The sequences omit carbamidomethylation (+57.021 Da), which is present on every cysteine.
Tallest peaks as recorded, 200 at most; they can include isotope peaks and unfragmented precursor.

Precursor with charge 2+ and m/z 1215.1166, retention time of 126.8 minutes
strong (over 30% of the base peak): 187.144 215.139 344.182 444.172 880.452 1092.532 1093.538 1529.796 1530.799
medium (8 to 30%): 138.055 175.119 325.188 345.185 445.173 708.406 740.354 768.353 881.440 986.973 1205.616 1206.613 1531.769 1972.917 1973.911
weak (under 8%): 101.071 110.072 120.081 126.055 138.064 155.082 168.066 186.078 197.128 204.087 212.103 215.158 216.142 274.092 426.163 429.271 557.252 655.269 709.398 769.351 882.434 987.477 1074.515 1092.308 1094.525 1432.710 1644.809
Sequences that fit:
- TLEIPGSSDPNIIPDGDFSSLVR | 90%
Chemical formula: C106H169N27O38
Theoretical neutral mass: 2428.2122 Da
Precursor mass error: +2.7 ppm
Matched intensity: 80%
Cleavages seen: 9 of 22
Order not shown by the fragments: T1-L2, I4-S8, P10-I12, P14-D15, G16-D17, F18-V22
Peak assignments:
| m/z | ion |
|---|---|
| 120.081 | imm F |
| 155.082 | int PG |
| 175.119 | y1 |
| 187.144 | a2 |
| 197.128 | b2-H2O |
| 212.103 | int PN |
| 215.139 | b2 |
| 216.142 | b2 13C |
| 325.188 | int PNI |
| 344.182 | b3 |
| 345.185 | b3 13C |
| 444.172 | int PGSSD |
| 445.173 | int PGSSD 13C |
| 708.406 | y6 |
| 880.452 | y8 |
| 1074.515 | y10-H2O |
| 1092.532 | y10 |
| 1093.538 | y10 13C |
| 1205.616 | y11 |
| 1206.613 | y11 13C |
| 1529.796 | y14 |
| 1530.799 | y14 13C |
| 1531.769 | b15-H2O |
| 1644.809 | y15 |

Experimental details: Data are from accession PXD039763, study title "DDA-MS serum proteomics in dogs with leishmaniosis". Sample from Canis lupus familiaris. Serum from healthy and Leishmania-infected dogs was pooled and processed by enrichment and fractionation to build a DDA spectral library for later SWATH-MS. Proteolysis: trypsin. Source instrument: Q Exactive.